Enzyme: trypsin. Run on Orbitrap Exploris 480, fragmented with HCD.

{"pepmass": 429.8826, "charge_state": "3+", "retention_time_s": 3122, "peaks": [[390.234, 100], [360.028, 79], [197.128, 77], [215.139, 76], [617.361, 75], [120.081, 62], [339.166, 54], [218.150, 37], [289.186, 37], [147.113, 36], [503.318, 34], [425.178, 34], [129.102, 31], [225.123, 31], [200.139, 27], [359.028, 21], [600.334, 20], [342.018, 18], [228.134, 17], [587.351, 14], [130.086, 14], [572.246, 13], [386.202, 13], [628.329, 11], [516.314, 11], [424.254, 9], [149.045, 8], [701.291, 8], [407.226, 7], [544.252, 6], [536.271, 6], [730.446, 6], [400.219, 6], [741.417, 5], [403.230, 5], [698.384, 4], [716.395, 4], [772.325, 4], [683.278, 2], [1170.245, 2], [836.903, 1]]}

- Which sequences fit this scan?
  HSEAFEALQQK, 99%

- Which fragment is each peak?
  120.081 -> F immonium, 129.102 -> y1-H2O, 130.086 -> y1-NH3, 147.113 -> y1, 386.202 -> y3-NH3, 403.230 -> y3, 425.178 -> b4, 516.314 -> y4, 544.252 -> a5, 572.246 -> b5, 587.351 -> y5, 683.278 -> b6-H2O, 698.384 -> y6-H2O, 701.291 -> b6, 716.395 -> y6, 772.325 -> b7

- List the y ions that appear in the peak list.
  y1, y3, y4, y5 and y6.

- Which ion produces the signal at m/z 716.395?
  m/z 716.395 is y6: the last 6 residues (EALQQK), charge 1+.